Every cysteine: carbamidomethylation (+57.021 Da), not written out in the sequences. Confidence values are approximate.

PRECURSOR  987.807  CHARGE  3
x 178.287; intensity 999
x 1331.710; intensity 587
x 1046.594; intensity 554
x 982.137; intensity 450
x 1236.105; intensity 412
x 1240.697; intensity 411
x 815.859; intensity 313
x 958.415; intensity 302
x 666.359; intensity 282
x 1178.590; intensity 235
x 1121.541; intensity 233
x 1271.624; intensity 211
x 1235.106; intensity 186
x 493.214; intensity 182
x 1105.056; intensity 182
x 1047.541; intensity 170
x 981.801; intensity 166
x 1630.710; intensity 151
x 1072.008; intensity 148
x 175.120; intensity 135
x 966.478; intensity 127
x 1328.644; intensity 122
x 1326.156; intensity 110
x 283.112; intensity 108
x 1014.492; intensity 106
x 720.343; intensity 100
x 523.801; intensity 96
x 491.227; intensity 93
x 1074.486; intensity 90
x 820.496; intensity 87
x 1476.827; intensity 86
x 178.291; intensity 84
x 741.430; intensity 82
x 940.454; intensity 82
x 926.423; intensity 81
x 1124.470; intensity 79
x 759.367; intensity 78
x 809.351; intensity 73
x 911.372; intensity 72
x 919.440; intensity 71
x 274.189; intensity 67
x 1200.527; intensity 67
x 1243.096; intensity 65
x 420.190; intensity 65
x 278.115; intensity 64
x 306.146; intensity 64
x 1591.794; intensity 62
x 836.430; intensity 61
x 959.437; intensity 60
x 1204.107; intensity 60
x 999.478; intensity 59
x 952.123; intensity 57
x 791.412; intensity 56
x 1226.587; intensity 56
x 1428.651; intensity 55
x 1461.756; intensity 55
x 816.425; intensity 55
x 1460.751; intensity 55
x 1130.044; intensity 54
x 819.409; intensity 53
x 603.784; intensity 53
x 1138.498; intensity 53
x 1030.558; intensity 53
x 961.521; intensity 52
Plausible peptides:
* AAYNADFDGDQM[+15.9949]AVHVPLTLEAQLEAR, 90%
Chemical formula: C128H197N35O44S
Theoretical neutral mass: 2960.3974 Da
Share of listed intensity explained: 34%
From protein: DNA-directed RNA polymerase subunit beta' (rpoC, P0A8T8)
Location: 455-481
Taxon: Escherichia coli
Neutral mass: 2960.399 Da
Cleavage: one end was not made by the enzyme
Peak labels: y1 at 175.120; y7 at 816.425; y9 at 1030.558; y11 at 1240.697; y13 at 1476.827; y17(2+) at 961.521; y19(2+) at 1047.541; y20(2+) at 1105.056; y21(2+) at 1178.590; y22(2+) at 1236.105; y23(2+) at 1271.624; y24(2+) at 1328.644; y25(3+) at 940.454; b3 at 306.146; b4 at 420.190; b5 at 491.227; y22-CH4SO(2+) at 1204.107; precursor-CH4SO(3+) at 966.478; precursor-H2O(3+) at 981.801; precursor-NH3(3+) at 982.137

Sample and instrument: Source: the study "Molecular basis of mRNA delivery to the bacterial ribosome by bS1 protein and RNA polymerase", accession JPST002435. Sample organism: Escherichia coli. Experimental condition: fraction: peptide SEC fraction 7. Digest: trypsin. The measurements used Orbitrap Fusion Lumos as the mass spectrometer and HCD for fragmentation.